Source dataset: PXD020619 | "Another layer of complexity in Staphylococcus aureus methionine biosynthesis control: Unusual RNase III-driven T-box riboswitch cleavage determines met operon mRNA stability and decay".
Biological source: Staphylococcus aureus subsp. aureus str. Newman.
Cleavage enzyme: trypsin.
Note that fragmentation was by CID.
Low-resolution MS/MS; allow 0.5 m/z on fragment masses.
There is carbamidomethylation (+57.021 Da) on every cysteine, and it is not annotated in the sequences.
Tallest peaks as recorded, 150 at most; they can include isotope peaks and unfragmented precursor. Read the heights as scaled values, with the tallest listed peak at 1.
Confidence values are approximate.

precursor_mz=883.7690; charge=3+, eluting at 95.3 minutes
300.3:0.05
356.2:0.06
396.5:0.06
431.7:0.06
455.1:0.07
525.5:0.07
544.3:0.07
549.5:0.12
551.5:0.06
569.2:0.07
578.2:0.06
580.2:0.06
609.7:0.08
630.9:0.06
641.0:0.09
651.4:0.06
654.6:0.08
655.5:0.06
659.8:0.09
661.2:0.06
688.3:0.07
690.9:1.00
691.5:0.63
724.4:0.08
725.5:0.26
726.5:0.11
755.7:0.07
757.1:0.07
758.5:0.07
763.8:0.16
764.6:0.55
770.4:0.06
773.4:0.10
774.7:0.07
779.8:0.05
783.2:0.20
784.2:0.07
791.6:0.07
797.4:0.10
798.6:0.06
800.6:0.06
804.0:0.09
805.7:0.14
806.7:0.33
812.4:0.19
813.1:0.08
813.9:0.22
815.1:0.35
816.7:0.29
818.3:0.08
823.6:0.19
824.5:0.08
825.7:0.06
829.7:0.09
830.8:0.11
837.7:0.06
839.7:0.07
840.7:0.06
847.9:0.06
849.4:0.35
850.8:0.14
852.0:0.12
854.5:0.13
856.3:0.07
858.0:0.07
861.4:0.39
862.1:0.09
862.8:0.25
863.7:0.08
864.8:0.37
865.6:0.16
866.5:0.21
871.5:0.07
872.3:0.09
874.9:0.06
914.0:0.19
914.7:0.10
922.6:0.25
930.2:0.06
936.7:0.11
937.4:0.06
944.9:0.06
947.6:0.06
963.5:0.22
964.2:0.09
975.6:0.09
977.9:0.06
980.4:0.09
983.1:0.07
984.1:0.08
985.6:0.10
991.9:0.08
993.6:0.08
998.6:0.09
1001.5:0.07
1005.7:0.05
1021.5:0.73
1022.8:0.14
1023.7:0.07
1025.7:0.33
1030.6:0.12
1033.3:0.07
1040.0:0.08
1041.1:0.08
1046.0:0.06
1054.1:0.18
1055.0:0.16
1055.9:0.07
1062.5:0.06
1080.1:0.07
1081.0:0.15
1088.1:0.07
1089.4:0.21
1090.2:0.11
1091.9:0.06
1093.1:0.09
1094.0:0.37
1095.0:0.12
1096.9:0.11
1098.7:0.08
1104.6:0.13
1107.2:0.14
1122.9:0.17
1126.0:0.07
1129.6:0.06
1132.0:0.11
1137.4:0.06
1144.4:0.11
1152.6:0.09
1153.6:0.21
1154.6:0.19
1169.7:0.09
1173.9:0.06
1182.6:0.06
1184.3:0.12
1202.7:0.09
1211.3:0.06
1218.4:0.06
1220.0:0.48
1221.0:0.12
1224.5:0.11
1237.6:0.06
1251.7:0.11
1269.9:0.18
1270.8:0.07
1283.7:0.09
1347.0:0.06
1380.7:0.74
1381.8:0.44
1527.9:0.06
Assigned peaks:
ion	m/z
y(4)	396.5
y(5) +E	525.5
y(6) +E	654.6
y(7) +A	725.5
y(9) +YH	1025.7
y(11) +EE	1283.7
y(12) +P	1380.7
y(12)^2	690.9
y(13) +F	1527.9
y(13)^2	764.6
y(14)^2 +T	815.1
y(15)^2 +V	864.8
y(16)^2 +V	914.0
y(19)^2 +K(+8)DV	1089.4
y(20)^2 +E	1153.6
y(21)^2 +E	1218.4
b(6)	724.4
b(7) +V	823.6
b(8) +V	922.6
b(11) +VTF	1269.9
b(17)^2	998.6
b(20)^2 +EEL	1184.3
b(21)^2 +A	1220.0
b(10)-H2O	1104.6
b(11)-H2O	1251.7
b(9) or y(18)^2	1021.5
y(7) 13C	726.5
b(7) 13C	824.5
b(11) 13C	1270.8
y(12) 13C	1381.8
Interpretation: VDEEK(+8)DVVVTFPEEYHAEELAGK(+8) (99%)
Theoretical neutral mass: 2648.2828 Da
Explained intensity: 37%
Backbone bonds with an ion: 17 of 22
Protein match: Trigger factor (tig, A6QHK9)
Order not shown by the fragments: V1-D2, K5-D6, Y15-H16, G22-K23